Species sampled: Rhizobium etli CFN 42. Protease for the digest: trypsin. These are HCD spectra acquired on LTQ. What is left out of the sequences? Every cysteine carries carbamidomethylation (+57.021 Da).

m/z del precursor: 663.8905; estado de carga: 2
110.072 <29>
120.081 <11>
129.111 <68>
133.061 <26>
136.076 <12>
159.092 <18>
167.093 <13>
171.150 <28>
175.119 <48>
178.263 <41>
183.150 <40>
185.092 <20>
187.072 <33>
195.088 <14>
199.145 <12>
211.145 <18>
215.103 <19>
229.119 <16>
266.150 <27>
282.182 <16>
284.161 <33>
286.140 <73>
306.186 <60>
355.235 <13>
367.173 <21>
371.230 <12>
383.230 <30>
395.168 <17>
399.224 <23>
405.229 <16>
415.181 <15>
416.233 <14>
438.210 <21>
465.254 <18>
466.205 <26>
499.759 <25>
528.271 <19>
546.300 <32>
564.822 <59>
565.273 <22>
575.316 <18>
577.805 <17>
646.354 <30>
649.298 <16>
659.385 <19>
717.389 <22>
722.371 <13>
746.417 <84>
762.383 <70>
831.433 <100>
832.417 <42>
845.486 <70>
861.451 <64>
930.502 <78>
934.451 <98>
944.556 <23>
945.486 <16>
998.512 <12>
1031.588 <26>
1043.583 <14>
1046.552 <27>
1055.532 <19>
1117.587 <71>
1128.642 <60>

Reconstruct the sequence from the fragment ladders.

A precursor at m/z 663.8905 with charge 2+ means a neutral mass of 1325.766 Da.

y series (read from the C-terminus; start 19.018, water plus a proton):
y1 175.119: +156.101 = R
y 546.300: +371.181 = a gap, not read here
y 659.385: +113.085 = L/I
y 746.417: +87.032 = S
y 845.486: +99.069 = V
y 944.556: +99.070 = V
y 1031.588: +87.032 = S
y 1128.642: +97.054 = P
From the last y ion to the whole peptide (MH+): 198.13 = maybe V + V

Starting from a proton (1.007), the b series reads from the N-terminus:
b2 199.145: +198.138 = maybe V + V
b4 383.230: +184.085 = tentatively P + S, order unknown

Partial sequence: {198.138}PSVVSL{371.181}R. Mass does not tell L from I, so L stands for either.

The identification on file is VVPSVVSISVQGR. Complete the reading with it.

- VV: calculated 198.137, observed 198.138
- SVQG: calculated 371.180, observed 371.181
The whole peptide comes to 1325.767 Da, against 1325.766 measured.

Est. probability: 0.99
Labelled peaks: y1 at 175.119; y5 at 546.300; y6 at 659.385; y7 at 746.417; y8 at 845.486; y9 at 944.556; y10 at 1031.588; y11 at 1128.642; y11(2+) at 564.822; b2 at 199.145; b4 at 383.230; a2 at 171.150; a4 at 355.235; VPS-H2O internal at 266.150; VPS internal at 284.161
Probable co-eluting peptide: VDALVNAAAITDR/2 at m/z 664.86, with b2 at 215.103; b3 at 286.140; b4 at 399.224; y5 at 575.316; y6 at 646.354; y7 at 717.389; y8 at 831.433; y9 at 930.502; y10 at 1043.583